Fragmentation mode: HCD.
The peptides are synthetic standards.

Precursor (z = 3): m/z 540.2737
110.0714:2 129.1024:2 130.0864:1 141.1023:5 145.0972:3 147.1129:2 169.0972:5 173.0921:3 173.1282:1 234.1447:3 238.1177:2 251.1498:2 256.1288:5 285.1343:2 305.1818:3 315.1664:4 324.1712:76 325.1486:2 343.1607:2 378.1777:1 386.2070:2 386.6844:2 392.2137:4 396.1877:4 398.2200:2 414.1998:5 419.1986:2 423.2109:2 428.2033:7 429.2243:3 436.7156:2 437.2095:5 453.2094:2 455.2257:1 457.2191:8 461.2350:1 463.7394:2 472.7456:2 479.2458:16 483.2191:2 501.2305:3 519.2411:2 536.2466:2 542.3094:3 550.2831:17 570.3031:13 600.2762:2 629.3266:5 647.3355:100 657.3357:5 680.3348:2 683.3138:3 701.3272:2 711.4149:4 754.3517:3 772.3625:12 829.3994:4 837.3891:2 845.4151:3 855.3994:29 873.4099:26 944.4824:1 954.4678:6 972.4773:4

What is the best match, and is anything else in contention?
TAFHLSDTVPASSASK
Assignment confidence: 0.99

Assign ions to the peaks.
{"y7+": 647.3355, "y7++": 324.1712, "b8-H2O+": 855.3994, "b8+": 873.4099, "y6+": 550.2831, "y5+": 479.2458, "b5+": 570.3031, "b7+": 772.3625, "b4+": 457.2191, "b8-H2O++": 428.2033, "b9-H2O+": 954.4678, "y7-H2O+": 629.3266, "b8++": 437.2095, "int(PASSA)": 414.1998, "int(PA)": 169.0972, "int(PAS)": 256.1288, "b6+": 657.3357, "int(PA-CO)": 141.1023, "y7-H2O++": 315.1664, "y4+": 392.2137, "b9+": 972.4773, "y2+": 234.1447, "int(PASSAS)": 501.2305, "b7-H2O+": 754.3517, "a2+": 145.0972, "a8+": 845.4151, "b2+": 173.0921, "a5+": 542.3094, "a4+": 429.2243, "y3+": 305.1818, "y1-H2O+": 129.1024, "imm. H": 110.0714, "int(PASS)": 343.1607, "y1+": 147.1129, "int(PAS-H2O)": 238.1177, "int(HL)": 251.1498, "int(FHL)": 398.2200, "int(HLSD)": 453.2094, "int(FH)": 285.1343, "b7++": 386.6844, "y5-H2O+": 461.2350, "y1-NH3+": 130.0864, "a9+": 944.4824}

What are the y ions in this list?
y1, y2, y3, y4, y5, y6 and y7.

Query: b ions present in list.
b2, b4, b5, b6, b7, b8 and b9.

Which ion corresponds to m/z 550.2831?
The peak at m/z 550.2831 is y6+: the last 6 residues (ASSASK), charge 1+.